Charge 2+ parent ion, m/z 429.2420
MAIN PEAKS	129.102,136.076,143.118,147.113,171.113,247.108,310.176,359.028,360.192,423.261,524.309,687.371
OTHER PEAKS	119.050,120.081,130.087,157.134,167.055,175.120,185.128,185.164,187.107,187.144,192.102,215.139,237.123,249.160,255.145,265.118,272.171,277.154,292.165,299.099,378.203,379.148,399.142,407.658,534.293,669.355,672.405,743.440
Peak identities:
mz,ion
147.11,y1
310.18,y2
423.26,y3
524.31,y4
687.37,y5
171.11,b2
129.10,y1-H2O
130.09,y1-NH3
292.17,y2-H2O
669.36,y5-H2O
143.12,a2
187.14,int. TL-CO
215.14,int. TL
237.12,int. YT-CO
247.11,int. YT-H2O
249.16,int. LY-CO
265.12,int. YT
277.15,int. LY
360.19,int. LYT-H2O
378.20,int. LYT
136.08,immonium Y
Match: GLYTLYK
Chance of being right: 99%
Mods: none; Precursor mass error: -0.0 ppm; Matched intensity: 84%; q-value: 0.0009; Observed mass: 856.469 Da; Order not fixed by the main ion series: G1-L2

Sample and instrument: Enzyme: trypsin. Instrument: Q Exactive HF (fragmentation by HCD).